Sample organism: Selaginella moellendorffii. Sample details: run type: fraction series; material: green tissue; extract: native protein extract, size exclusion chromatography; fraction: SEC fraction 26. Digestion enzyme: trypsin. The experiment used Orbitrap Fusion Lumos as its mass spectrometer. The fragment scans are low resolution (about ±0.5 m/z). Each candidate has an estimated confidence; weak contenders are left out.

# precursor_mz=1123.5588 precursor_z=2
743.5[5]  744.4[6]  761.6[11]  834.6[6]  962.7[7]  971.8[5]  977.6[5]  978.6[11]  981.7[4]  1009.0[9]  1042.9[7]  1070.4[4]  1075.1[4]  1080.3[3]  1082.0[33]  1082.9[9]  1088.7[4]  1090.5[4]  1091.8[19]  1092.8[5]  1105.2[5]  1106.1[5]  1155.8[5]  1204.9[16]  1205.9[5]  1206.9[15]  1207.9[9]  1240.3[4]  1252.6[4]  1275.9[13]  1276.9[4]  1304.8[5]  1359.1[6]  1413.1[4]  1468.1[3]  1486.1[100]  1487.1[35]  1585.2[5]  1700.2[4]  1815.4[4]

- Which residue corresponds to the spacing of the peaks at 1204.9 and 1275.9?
  A difference of 71.0 is observed; it matches alanine (A), residue mass 71.0.

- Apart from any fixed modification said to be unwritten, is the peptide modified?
  No, none to report.

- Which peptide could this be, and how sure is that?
    GQVFDDVPLALEQWQQSGTK: almost certain, 99%

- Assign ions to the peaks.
  743.5 [b7-H2O] | 761.6 [b7] | 834.6 [y7] | 962.7 [y8] | 971.8 [b9] | 981.7 [y17^2] | 1042.9 [b10] | 1091.8 [y9] | 1092.8 [y9 13C] | 1155.8 [b11] | 1204.9 [y10] | 1205.9 [y10 13C] | 1275.9 [y11] | 1276.9 [y11 13C] | 1413.1 [b13] | 1468.1 [y13-H2O] | 1486.1 [y13] | 1487.1 [y13 13C] | 1585.2 [y14] | 1700.2 [y15]

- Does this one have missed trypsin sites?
  It has none.